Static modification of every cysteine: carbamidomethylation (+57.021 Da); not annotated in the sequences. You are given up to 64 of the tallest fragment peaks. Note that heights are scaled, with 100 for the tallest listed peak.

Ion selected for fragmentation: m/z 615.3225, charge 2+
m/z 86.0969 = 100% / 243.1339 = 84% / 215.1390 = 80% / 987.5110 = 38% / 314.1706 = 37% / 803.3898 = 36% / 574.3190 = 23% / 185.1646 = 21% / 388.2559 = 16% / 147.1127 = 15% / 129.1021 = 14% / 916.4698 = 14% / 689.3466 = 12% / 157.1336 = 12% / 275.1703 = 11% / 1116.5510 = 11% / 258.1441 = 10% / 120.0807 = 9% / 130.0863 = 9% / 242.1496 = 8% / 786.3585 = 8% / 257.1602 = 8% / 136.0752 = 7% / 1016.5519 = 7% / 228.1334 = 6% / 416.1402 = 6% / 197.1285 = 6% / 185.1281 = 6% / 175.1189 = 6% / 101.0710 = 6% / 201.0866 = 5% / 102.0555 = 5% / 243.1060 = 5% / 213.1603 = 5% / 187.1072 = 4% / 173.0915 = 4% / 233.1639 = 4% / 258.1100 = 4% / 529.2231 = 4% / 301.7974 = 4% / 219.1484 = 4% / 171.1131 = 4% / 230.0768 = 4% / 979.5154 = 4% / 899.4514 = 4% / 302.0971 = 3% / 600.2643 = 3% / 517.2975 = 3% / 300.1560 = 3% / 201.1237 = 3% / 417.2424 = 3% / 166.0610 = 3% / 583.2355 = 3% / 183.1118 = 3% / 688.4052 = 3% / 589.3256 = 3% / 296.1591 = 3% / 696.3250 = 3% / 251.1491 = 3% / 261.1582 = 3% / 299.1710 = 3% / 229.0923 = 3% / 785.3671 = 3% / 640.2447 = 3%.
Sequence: IEALNDGELQK, 0.99
Chemical formula: C52H88N14O20 | Calculated monoisotopic mass: 1228.6299 Da | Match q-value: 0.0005 | Protein: Hsc70-interacting protein (St13, Q99L47) | Taxon: Mus musculus | Observed mass: 1228.630 Da
Peak labels:
m/z 86.0969 = 100% = imm L/I / 243.1339 = 84% = b(2) / 215.1390 = 80% = a(2) / 987.5110 = 38% = y(9) / 314.1706 = 37% = b(3) / 803.3898 = 36% = y(7) / 574.3190 = 23% = y(5) / 185.1646 = 21% = n/a / 388.2559 = 16% = y(3) / 147.1127 = 15% = y(1) / 129.1021 = 14% = y(1)-H2O / 916.4698 = 14% = y(8) / 689.3466 = 12% = y(6) / 157.1336 = 12% = int(AL-CO) / 275.1703 = 11% = y(2) / 1116.5510 = 11% = y(10) / 258.1441 = 10% = y(2)-NH3 / 120.0807 = 9% = n/a / 130.0863 = 9% = y(1)-NH3 / 242.1496 = 8% = int(LQ) / 786.3585 = 8% = y(7)-NH3 / 257.1602 = 8% = y(2)-H2O / 136.0752 = 7% = n/a / 1016.5519 = 7% = n/a / 228.1334 = 6% = int(LN) / 416.1402 = 6% = int(NDGE) / 197.1285 = 6% = n/a / 185.1281 = 6% = int(AL) / 175.1189 = 6% = n/a / 101.0710 = 6% = imm Q / 201.0866 = 5% = int(EA) / 102.0555 = 5% = imm E / 243.1060 = 5% = n/a / 213.1603 = 5% = n/a / 187.1072 = 4% = n/a / 173.0915 = 4% = int(EA-CO) / 233.1639 = 4% = n/a / 258.1100 = 4% = n/a / 529.2231 = 4% = n/a / 301.7974 = 4% = n/a / 219.1484 = 4% = n/a / 171.1131 = 4% = n/a / 230.0768 = 4% = int(ND) / 979.5154 = 4% = n/a / 899.4514 = 4% = y(8)-NH3 / 302.0971 = 3% = int(DGE) / 600.2643 = 3% = n/a / 517.2975 = 3% = y(4) / 300.1560 = 3% = int(GEL) / 201.1237 = 3% = n/a / 417.2424 = 3% = n/a / 166.0610 = 3% = n/a / 583.2355 = 3% = n/a / 183.1118 = 3% = n/a / 688.4052 = 3% = n/a / 589.3256 = 3% = n/a / 296.1591 = 3% = b(3)-H2O / 696.3250 = 3% = b(7)-NH3 / 251.1491 = 3% = n/a / 261.1582 = 3% = n/a / 299.1710 = 3% = int(ALN) / 229.0923 = 3% = n/a / 785.3671 = 3% = n/a / 640.2447 = 3% = n/a.

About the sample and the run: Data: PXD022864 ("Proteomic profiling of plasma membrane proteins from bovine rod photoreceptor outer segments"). Species listed for the study: Bos taurus and Mus musculus. Experimental condition: material: retina serial section; section number: 4. Digestion protease: trypsin. Acquisition: HCD on Q Exactive HF.